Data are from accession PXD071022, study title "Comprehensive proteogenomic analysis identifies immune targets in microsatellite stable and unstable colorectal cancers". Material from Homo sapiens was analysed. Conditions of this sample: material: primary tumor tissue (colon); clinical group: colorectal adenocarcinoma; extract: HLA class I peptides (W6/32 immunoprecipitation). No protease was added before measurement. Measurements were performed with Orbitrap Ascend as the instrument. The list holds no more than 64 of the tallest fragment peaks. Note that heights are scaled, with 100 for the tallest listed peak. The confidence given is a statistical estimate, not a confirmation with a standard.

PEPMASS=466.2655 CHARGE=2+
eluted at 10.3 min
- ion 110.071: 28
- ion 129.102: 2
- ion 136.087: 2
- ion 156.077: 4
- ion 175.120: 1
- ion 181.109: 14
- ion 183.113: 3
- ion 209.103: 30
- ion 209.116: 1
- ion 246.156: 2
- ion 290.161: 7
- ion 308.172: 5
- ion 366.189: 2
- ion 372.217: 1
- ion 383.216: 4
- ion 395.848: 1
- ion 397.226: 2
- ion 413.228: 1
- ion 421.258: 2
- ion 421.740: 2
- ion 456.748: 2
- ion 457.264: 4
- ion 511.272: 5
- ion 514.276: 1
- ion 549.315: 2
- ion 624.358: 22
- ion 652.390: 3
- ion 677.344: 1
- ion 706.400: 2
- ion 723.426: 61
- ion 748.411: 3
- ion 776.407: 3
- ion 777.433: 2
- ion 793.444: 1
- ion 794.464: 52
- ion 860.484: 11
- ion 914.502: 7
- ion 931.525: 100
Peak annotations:
- 246.156: y_2 +RA
- 383.216: y_3 +H
- 511.272: y_4 +Q
- 624.358: y_5 +L
- 723.426: y_6 +V
- 794.464: y_7 +A
- 209.103: b_2 +HA
- 308.172: b_3 +V
- 421.258: b_4 +L
- 549.315: b_5 +Q
- 421.740: b_7²⁺ +HR
- 366.189: y_3-NH3
- 706.400: y_6-NH3
- 777.433: y_7-NH3
- 290.161: b_3-H2O
- 413.228: b_7-NH3²⁺
- 181.109: a_2
- 457.264: precursor-H2O²⁺
- 931.525: precursor
- 110.071: immonium H
Sequence: HAVLQHRA
ID confidence: 0.99
Share of listed intensity explained: 87%; Cleavages seen: 7 of 7; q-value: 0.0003; Protein: Kanadaptin (SLC4A1AP, Q9BWU0); Taxon: Homo sapiens; Stretches of unproven order: none